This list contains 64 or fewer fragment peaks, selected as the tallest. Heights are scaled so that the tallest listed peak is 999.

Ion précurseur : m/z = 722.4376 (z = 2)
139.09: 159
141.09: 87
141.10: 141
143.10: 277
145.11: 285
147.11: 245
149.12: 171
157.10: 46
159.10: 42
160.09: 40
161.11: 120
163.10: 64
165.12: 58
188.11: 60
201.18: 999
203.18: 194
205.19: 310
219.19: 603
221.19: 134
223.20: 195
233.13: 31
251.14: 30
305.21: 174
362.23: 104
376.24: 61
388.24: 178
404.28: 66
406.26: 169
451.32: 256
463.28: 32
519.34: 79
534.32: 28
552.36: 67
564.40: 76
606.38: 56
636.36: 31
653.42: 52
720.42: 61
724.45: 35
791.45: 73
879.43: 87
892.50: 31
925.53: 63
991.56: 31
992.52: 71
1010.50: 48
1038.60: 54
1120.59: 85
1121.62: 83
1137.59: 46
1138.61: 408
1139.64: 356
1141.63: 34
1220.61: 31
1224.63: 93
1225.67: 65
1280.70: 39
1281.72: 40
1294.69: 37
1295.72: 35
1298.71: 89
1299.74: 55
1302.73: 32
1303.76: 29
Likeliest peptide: (itraq8)-TLSNATTK(itraq8) (90%)
Mods: an iTRAQ 8-plex tag on the N-terminus and an iTRAQ 8-plex tag on K8
Precursor mass error: +3.6 ppm
Intensity explained: 15%
Cleavages seen: 7 of 7
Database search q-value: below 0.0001
Measured neutral mass: 1442.861 Da
Residues whose order the peaks leave open: none
Fragment assignments: y1+ +K(itraq8) 451.32, y2+ +T 552.36, y3+ +T 653.42, y4+ +A 724.45, y6+ +SN 925.53, y7+ +L 1038.60, b1+ +(itraq8)-T 406.26, b2+ +L 519.34, b3+ +S 606.38, b4+ +N 720.42, b5+ +A 791.45, b6+ +T 892.50, cleaved tag 305.21

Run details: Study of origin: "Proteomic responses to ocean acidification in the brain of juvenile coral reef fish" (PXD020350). Material from Acanthochromis polyacanthus was analysed. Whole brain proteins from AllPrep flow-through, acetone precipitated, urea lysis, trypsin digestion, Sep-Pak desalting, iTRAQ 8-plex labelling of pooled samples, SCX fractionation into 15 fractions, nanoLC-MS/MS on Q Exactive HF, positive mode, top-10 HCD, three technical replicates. Sample conditions: material: whole brain; time: juvenile, 5 weeks old; extract: protein, tryptic peptides, SCX fractionated; mixed channels: control and elevated CO2 (short-term, long-term, inter-generational) for sensitive and tolerant parental phenotypes. Proteolytic enzyme: trypsin. Instrument used: Q Exactive HF.